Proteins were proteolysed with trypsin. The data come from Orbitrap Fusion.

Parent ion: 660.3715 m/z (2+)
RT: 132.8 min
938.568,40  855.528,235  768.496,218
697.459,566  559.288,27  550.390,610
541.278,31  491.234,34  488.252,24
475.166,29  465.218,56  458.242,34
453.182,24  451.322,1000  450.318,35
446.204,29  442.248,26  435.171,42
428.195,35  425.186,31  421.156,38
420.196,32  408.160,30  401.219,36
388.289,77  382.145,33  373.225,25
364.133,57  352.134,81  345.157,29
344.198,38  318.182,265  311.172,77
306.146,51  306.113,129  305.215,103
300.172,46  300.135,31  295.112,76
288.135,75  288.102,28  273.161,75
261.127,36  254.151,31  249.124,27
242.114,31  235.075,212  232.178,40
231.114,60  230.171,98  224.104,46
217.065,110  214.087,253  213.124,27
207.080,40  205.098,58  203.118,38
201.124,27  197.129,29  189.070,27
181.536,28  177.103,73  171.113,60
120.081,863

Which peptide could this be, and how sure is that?
LGFM(ox)SAFVK(tmtpro) - 99%

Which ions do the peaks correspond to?
y1 +K(tmtpro) 451.322, y2 +V 550.390, y3 +F 697.459, y4 +A 768.496, y5 +S 855.528, b2 +LG 171.113, b3 +F 318.182, b4 +M(ox) 465.218, y6-CH4SO 938.568, b3-H2O 300.172, b4-CH4SO 401.219, b5-CH4SO 488.252, b6-CH4SO 559.288, internal-GF-CO 177.103, internal-GF 205.098, internal-M(ox)S-CO 207.080, internal-M(ox)S-H2O 217.065, internal-M(ox)S 235.075, internal-M(ox)SA-H2O 288.102, internal-SAF-H2O 288.135, internal-FM(ox) 295.112, internal-M(ox)SA 306.113, internal-SAF 306.146, internal-GFM(ox) 352.134, internal-FM(ox)S-H2O 364.133, internal-FM(ox)S 382.145, internal-FM(ox)SA 453.182, Imm-F 120.081, intact tag 305.215

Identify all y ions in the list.
y1, y2, y3, y4 and y5.

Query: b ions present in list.
b2, b3 and b4.

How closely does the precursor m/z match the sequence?
The mass error is +0.3 ppm, as the calculated m/z is 660.3713.

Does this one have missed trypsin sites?
No missed cleavages.